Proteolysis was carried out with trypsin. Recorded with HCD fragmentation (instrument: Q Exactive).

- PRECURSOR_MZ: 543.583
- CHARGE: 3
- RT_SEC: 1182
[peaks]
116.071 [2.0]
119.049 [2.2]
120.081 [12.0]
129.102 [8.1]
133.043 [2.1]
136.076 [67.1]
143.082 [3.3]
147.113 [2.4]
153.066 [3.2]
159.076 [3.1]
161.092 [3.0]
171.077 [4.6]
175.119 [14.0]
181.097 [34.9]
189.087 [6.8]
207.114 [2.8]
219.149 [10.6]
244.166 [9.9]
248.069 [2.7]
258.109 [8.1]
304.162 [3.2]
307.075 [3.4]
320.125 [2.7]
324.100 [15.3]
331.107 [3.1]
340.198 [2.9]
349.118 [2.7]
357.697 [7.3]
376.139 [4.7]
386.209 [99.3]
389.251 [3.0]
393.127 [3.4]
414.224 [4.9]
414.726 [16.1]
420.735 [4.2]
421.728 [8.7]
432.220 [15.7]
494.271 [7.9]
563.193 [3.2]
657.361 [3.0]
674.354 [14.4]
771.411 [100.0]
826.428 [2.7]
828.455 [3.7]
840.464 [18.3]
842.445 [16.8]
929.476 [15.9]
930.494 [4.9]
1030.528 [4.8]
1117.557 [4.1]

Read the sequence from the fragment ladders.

In neutral form, the 3+ precursor at m/z 543.583 has a mass of 1627.727 Da.

Stepping through the y ions from the C-terminus, beginning from water plus a proton (19.018):
y1 175.119: +156.101 = R
y2 304.162: +129.043 = E
y3 432.220: +128.058 = Q
y? 674.354: +242.134 = perhaps E + L/I, or K + N (order unknown)
y? 771.411: +97.057 = P
y? 842.445: +71.034 = A
y? 929.476: +87.031 = S
y? 1030.528: +101.052 = T
y? 1117.557: +87.029 = S
Step from the final y ion to the whole peptide (MH+): 511.18 = residues left unassigned

Partial sequence: {511.18}STSAP{242.134}QER.

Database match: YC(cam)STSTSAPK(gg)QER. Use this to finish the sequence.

- YC(cam)ST: calculated 511.174, observed 511.18
- K(gg): calculated 242.138, observed 242.134
Whole peptide: calculated 1627.726 Da, measured 1627.727.

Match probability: 0.99
Ions assigned:
175.119,y1+
304.162,y2+
432.220,y3+
674.354,y4+
771.411,y5+
386.209,y5++
842.445,y6+
421.728,y6++
929.476,y7+
1030.528,y8+
1117.557,y9+
324.100,b2+
393.127,b3-H2O+
159.076,internal SA
161.092,internal ST-CO
171.077,internal ST-H2O
189.087,internal ST
248.069,internal C(cam)S
258.109,internal QE
331.107,internal C(cam)ST-H2O
340.198,internal PK(gg)
349.118,internal C(cam)ST
133.043,Imm-C(cam)
136.076,Imm-Y